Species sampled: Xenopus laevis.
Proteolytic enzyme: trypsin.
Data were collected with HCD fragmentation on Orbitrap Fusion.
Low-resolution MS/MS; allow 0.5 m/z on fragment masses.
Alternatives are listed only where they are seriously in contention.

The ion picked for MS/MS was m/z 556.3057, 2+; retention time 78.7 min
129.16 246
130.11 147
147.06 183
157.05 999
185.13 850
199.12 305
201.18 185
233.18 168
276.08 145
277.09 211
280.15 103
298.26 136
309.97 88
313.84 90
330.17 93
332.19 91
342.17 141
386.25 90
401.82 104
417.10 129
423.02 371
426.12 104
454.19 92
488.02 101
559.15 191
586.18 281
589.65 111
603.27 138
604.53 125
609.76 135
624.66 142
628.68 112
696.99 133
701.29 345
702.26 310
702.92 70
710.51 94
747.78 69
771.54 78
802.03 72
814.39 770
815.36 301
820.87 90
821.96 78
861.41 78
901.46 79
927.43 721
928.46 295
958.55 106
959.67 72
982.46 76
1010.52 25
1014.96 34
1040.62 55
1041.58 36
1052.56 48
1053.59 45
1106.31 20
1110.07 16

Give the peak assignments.
147.06 = y1, 276.08 = y2, 423.02 = y3, 586.18 = y4, 701.29 = y5, 814.39 = y6, 927.43 = y7, 1040.62 = y8, 185.13 = b2, 298.26 = b3, 129.16 = y1-H2O, 280.15 = b3-H2O, 157.05 = a2, 815.36 = y6 M+1, 928.46 = y7 M+1, 1041.58 = y8 M+1

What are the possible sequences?
* ALLLDYFEK (very strong, 99%)